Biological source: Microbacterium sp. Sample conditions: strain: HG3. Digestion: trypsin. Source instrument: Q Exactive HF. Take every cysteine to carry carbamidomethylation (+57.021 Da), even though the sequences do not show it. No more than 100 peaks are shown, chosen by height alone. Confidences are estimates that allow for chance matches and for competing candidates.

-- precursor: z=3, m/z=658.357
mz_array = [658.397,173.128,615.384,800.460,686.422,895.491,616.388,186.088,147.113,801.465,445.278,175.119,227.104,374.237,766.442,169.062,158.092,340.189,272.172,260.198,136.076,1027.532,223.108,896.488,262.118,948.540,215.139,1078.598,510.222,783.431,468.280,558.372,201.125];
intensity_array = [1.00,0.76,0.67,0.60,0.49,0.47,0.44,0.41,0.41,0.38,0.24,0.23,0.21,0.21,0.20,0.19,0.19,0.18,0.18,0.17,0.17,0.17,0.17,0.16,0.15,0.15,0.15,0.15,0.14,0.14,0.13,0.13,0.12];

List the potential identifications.
GQKPELIEMFNAGLANLK (very high, 99%)

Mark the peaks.
y1+	147.113
a2+	158.092
b2-NH3+	169.062
b2+	186.088
int PE	227.104
y2+	260.198
int FN	262.118
int PEL	340.189
y3+	374.237
y4+	445.278
int KPEL	468.280
y6+	615.384
y6+ 13C	616.388
y7+	686.422
b7+	766.442
y8-NH3+	783.431
y8+	800.460
y8+ 13C	801.465
b8+	895.491
b8+ 13C	896.488